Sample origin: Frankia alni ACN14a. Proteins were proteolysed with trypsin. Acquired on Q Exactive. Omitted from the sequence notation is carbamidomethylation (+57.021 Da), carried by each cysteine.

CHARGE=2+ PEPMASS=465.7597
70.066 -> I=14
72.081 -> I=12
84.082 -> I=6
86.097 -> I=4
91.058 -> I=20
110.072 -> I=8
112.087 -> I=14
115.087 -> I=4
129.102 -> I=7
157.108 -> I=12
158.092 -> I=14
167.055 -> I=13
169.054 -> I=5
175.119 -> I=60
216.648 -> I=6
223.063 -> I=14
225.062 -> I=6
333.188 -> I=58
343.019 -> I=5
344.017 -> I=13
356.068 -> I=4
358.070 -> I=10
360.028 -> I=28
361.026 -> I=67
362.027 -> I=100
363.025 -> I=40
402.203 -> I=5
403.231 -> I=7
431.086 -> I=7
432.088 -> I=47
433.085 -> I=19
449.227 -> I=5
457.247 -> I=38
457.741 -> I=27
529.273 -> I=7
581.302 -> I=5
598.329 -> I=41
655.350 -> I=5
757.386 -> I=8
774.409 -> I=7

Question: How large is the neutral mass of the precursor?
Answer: That works out to 929.505 Da: (m/z − 1.00728) × 2.

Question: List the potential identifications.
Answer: {"RGAVVDGTR": "firm"}

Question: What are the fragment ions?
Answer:
- 175.12: y1
- 333.19: y3
- 774.41: y8
- 598.33: b6
- 655.35: b7
- 157.11: y1-18
- 158.09: y1-17
- 529.27: y5-18
- 757.39: y8-17
- 581.30: b6-17
- 457.25: precursor-17^2
- 72.08: immonium V
- 112.09: immonium R-17

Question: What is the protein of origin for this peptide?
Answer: Adenosylcobinamide kinase (cobU, Q0RFG5), residues 253 to 261.

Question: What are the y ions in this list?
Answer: y1, y3 and y8.